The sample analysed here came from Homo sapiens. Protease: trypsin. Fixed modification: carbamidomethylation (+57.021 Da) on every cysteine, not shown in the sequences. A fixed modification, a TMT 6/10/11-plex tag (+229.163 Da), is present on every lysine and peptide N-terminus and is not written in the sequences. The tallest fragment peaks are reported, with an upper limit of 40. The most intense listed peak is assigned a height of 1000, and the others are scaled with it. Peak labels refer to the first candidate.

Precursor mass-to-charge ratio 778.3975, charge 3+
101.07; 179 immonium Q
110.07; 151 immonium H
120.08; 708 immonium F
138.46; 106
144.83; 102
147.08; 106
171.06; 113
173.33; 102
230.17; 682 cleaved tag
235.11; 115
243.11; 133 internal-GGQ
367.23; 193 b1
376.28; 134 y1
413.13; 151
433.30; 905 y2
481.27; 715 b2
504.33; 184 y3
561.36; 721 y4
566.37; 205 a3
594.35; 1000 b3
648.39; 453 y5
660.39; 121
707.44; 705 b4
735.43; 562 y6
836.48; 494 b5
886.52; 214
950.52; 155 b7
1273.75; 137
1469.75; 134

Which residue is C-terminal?
Residue: lysine (K).

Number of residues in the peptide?
Number of residues: 18.

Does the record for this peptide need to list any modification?
No modification to report.

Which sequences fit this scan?
HNLLEGGQEDFESSGAGK
Probability: 0.99